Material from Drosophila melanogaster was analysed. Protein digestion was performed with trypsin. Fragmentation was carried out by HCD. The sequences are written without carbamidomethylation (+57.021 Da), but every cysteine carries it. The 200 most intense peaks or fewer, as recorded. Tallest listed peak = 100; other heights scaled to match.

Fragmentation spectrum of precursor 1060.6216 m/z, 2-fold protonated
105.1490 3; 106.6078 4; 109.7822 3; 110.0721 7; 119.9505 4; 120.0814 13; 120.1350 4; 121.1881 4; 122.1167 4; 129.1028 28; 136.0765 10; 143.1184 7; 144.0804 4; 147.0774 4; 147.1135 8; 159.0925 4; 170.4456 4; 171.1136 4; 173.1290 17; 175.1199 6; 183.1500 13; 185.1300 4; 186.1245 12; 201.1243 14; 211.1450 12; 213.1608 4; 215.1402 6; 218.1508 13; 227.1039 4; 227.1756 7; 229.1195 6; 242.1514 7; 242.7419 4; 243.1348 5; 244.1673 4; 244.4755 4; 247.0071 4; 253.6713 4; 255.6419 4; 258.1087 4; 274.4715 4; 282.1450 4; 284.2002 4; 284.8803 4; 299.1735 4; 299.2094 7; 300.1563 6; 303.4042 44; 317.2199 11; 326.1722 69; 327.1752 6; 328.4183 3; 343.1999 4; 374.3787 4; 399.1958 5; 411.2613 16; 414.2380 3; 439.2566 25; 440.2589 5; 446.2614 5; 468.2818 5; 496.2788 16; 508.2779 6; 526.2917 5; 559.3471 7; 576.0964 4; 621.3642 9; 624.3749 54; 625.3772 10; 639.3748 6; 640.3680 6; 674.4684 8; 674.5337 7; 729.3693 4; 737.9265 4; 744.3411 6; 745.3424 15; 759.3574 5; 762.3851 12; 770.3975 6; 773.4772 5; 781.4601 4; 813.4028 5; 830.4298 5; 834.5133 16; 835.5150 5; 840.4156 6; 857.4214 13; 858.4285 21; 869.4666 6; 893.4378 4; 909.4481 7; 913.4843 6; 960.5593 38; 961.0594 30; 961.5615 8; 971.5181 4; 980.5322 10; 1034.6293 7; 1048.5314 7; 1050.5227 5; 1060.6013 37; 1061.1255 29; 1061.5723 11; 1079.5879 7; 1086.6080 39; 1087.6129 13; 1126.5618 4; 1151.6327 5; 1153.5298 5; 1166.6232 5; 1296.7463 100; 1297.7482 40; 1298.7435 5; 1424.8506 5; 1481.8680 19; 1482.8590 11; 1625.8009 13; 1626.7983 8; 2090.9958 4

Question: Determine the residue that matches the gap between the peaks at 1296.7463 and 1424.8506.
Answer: The match is lysine (K): gap 128.1043, residue mass 128.0950.

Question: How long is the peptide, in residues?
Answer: It has 20 residues.

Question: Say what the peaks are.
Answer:
147.1135 y1 +K
218.1508 y2 +A
317.2199 y3 +V
446.2614 y4 +E
559.3471 y5 +L
773.4772 y7 +TL
1086.6080 y10 +PES
1296.7463 y12 +PI
1424.8506 y13 +K
1481.8680 y14 +G
960.5593 y18++
201.1243 b2 +TV
411.2613 b4 +PL
526.2917 b5 +D
639.3748 b6 +I
1034.6293 b10
129.1028 y1-H2O
299.2094 y3-H2O
640.3680 y12-NH3++
508.2779 b5-H2O
621.3642 b6-H2O
173.1290 a2
282.1450 internal EVA-H2O
300.1563 internal EVA
326.1722 internal PLD
414.2380 internal DIGK
439.2566 internal PLDI
496.2788 internal PLDIG
624.3749 internal PLDIGK
327.1752 internal PLD isotope
440.2589 internal PLDI isotope
625.3772 internal PLDIGK isotope
961.0594 y18++ isotope
961.5615 y18++ 2nd isotope
1087.6129 y10 isotope
1297.7482 y12 isotope
1298.7435 y12 2nd isotope
1482.8590 y14 isotope

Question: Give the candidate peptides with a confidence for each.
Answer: {"TVPLDIGKPIPESTLLEVAK": "firm, 99%"}

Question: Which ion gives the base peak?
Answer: You are looking at y12 at m/z 1296.7463, which corresponds to the last 12 residues (PIPESTLLEVAK), charge 1+.

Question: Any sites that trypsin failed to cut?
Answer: No missed sites.

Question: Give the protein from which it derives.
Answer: Succinate--CoA ligase [GDP-forming] subunit beta, mitochondrial (ScsbetaG, Q9V470), residues 175 to 194 (other genes whose proteins hold it: 1).